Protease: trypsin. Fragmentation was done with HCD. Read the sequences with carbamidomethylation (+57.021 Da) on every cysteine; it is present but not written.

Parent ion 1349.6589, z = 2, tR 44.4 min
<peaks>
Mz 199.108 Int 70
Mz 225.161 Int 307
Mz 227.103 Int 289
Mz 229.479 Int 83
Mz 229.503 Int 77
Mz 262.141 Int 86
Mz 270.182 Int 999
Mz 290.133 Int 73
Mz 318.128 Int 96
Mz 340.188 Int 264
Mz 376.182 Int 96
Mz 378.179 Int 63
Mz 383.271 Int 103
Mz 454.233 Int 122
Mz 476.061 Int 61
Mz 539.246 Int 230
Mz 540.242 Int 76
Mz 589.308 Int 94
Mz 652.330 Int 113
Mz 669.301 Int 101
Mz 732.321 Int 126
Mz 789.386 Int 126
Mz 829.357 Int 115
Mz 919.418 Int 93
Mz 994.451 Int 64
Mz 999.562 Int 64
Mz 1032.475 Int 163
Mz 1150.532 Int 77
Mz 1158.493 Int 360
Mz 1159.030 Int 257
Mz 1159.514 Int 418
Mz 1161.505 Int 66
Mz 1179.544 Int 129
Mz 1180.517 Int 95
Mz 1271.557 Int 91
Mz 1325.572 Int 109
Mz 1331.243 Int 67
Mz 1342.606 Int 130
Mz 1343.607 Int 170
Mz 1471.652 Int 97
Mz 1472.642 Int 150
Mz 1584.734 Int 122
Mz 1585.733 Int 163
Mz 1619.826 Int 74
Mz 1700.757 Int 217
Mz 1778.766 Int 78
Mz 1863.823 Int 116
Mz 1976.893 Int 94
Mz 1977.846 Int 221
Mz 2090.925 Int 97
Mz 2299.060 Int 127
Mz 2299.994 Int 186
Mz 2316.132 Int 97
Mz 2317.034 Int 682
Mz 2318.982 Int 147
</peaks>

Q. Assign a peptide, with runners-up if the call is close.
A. GLVLPELNYDLEYFNEHLYNDK
Certainty: 99%

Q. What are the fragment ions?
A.
  270.182 b3
  340.188 int. LPE
  539.246 y4
  1343.607 y10+i
  1585.733 y12+i
  1032.475 y8
  1342.606 y10
  1179.544 y9
  789.386 y6
  732.321 int. PELNYD
  454.233 int. PELN
  1584.734 y12
  652.330 y5
  1325.572 y10-17
  1471.652 y11
  376.182 y3
  262.141 y2

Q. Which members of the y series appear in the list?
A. y2, y3, y4, y5, y6, y8, y9, y10, y11 and y12.